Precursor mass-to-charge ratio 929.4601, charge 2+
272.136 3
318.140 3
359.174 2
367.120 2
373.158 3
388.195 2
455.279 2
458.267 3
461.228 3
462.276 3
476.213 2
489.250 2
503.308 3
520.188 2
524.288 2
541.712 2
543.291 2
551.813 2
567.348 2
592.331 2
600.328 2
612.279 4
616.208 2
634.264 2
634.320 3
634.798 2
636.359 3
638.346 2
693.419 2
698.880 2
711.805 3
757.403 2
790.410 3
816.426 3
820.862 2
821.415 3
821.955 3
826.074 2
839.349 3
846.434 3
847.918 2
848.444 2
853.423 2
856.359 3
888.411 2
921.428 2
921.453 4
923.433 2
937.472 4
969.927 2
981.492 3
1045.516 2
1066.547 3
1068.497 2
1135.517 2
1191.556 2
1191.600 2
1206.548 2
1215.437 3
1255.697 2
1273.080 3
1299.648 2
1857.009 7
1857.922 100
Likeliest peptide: YPGIQFSQFAGAEMLAK (0.90)
Calculated mass: 1856.9131 Da; Backbone bonds with an ion: 6 of 16; Protein: 3-ketoacyl-CoA thiolase (CCNA_00820, A0A0H3C6D4); Order taken from the database: P2-G3, I4-Q5, F6-Q8, A10-E13, M14-K17
Labelled peaks:
921.45,b8
937.47,y9
790.41,y8
462.28,y4
318.14,b3
847.92,y16 2+
1299.65,y12
1068.50,b9
1135.52,y11-NH3

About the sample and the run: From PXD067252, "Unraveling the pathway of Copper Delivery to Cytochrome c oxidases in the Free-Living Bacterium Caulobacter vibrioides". organism=Caulobacter vibrioides NA1000. Sample details: strain: NA1000; material: whole cells. Digestion: trypsin. Measurements were performed with timsTOF Pro as the instrument.